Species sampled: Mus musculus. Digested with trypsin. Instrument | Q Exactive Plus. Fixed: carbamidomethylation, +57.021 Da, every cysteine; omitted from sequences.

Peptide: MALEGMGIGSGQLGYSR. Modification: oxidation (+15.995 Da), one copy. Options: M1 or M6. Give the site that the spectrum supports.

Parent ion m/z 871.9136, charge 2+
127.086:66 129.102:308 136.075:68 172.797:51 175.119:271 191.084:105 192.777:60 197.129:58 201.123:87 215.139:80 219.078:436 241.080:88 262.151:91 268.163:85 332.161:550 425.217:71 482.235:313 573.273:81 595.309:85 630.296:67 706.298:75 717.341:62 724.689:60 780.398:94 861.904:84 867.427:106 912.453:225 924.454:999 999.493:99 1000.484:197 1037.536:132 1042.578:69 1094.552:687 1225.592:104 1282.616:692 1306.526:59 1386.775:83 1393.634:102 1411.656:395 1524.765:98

M1 bears the modification, and the peptide is M(+15.99)ALEGMGIGSGQLGYSR. Agreement with b2 at 219.078, b3 at 332.161 and y13 at 1282.616 is found for M1 but not for M6.

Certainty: firm
Assigned peaks: y9 at 924.45, y13 at 1282.62, y11 at 1094.55, b3 at 332.16, b2 at 219.08, y14 at 1411.66, y4 at 482.24, y1 at 175.12, y10 at 1037.54, y8 at 867.43, a2 at 191.08, y12 at 1225.59, y14-H2O at 1393.63, y15 at 1524.77, y7 at 780.40, y2 at 262.15, b3-CH4SO at 268.16, y5 at 595.31, b7 at 706.30, y3 at 425.22, imm. Y at 136.08